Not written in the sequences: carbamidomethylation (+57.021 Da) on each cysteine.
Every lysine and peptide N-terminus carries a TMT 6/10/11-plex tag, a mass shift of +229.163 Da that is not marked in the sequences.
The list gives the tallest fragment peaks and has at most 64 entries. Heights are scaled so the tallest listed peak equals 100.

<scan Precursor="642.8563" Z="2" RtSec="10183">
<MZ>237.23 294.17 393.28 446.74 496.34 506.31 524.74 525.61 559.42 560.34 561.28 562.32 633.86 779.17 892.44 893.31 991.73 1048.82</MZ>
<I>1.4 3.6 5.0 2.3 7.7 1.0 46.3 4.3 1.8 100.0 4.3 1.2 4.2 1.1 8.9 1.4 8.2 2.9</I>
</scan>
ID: TFVDSIVGAF
How sure: 0.90
Lower-ranked matches: n/a
Modified residues: only the fixed ones
Chemical formula: C58[13C]4H94N11[15N]O17
Theoretical neutral mass: 1283.6964 Da
Matched intensity: 18%
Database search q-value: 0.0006
From protein: methionine--tRNA ligase (PAPYR_783, A0ABQ8UUG6)
Order taken from the database: T1-I6, A9-F10
Assignments: 237.23 -> y2, 294.17 -> y3, 393.28 -> y4, 559.42 -> b3-H2O, 633.86 -> parent-H2O^2, 892.44 -> b6, 893.31 -> b6 isotope, 991.73 -> b7, 1048.82 -> b8

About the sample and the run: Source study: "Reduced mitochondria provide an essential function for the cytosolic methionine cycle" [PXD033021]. The sample was sourced from Paratrimastix pyriformis. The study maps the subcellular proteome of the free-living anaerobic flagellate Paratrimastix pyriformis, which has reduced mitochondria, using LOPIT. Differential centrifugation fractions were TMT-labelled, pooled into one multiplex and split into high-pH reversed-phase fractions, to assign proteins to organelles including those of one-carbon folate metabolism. Sample conditions: material: cells; tmt channels: differential centrifugation subcellular fractions (LOPIT). Proteolysis: trypsin. MS2 spectra: CID, acquired on Orbitrap Fusion. Low-resolution MS/MS; allow 0.5 m/z on fragment masses.